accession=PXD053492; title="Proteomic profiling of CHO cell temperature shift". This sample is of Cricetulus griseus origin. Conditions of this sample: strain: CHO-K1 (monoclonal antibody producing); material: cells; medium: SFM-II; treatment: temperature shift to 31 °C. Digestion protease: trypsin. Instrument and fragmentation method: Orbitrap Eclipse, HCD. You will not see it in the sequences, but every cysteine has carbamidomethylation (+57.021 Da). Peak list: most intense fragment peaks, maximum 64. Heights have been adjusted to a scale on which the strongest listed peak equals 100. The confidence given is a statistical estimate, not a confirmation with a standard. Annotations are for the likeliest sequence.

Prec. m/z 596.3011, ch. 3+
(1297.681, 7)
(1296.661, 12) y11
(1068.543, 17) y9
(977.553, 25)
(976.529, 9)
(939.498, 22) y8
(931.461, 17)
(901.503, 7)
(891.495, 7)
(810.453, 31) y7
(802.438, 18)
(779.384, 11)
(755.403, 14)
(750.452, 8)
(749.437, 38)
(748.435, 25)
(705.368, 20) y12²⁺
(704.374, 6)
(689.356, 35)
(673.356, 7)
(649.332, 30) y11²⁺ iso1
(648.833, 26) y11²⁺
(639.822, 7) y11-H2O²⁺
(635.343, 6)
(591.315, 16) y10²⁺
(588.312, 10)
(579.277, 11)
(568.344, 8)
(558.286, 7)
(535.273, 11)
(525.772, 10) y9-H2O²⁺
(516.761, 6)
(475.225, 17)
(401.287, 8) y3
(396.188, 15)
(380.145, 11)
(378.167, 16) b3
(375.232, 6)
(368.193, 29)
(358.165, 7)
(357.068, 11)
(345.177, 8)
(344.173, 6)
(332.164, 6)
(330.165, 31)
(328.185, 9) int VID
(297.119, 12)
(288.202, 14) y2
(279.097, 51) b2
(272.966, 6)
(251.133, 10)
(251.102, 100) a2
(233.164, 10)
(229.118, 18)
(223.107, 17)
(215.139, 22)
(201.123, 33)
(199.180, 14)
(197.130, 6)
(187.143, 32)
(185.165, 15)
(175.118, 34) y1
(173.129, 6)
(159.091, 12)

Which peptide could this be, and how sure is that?
DYVIDLEEGSQHLIR (confidence 99%)